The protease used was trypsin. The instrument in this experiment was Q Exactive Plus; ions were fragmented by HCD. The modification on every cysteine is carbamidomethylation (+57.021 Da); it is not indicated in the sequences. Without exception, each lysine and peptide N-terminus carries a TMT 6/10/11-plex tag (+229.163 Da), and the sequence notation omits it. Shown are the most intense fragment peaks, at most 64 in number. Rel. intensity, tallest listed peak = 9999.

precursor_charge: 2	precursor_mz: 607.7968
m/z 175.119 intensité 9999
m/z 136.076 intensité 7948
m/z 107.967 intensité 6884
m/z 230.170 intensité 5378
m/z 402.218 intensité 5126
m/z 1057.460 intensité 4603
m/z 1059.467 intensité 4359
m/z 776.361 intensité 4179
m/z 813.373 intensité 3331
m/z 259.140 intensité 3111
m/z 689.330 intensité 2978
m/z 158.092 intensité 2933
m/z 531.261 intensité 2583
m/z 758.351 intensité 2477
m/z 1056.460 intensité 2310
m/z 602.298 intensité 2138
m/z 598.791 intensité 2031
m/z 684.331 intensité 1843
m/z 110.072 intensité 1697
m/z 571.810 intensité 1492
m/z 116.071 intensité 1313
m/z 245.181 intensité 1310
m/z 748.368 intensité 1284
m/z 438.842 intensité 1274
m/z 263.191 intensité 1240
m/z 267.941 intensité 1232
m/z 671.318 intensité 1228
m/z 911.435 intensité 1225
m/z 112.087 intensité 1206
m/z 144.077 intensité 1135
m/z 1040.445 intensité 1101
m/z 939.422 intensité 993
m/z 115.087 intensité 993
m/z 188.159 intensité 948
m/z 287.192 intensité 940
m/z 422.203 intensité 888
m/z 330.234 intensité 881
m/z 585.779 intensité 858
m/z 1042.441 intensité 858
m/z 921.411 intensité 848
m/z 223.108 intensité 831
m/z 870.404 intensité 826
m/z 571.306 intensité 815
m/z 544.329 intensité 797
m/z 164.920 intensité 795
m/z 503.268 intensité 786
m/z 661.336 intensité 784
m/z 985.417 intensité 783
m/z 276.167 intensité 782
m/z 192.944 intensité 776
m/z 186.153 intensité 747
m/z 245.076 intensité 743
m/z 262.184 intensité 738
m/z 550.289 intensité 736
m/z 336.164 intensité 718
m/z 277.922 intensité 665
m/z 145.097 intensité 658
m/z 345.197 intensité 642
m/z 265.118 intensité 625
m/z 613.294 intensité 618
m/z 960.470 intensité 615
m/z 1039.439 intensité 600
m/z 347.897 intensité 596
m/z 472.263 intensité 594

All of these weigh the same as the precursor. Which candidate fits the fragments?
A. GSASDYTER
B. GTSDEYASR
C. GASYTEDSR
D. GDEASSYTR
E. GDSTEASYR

GDEASSYTR, candidate D. The counts of b and y ions that match are 3 for A, 2 for B, 2 for C, 12 for D and 4 for E.

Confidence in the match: secure, 99%
Fragment matches:
112.087 imm(R-17)
136.076 imm(Y)
158.092 y1-17
175.119 y1
230.170 cleaved tag
245.076 internal DE
259.140 y2-17
265.118 internal YT
276.167 y2
287.192 b1
402.218 b2
422.203 y3-17
503.268 a3
531.261 b3
598.791 precursor-18^2
602.298 b4
613.294 y5
661.336 a5
671.318 b5-18
684.331 y6
689.330 b5
748.368 a6
758.351 b6-18
776.361 b6
813.373 y7
911.435 a7
921.411 b7-18
939.422 b7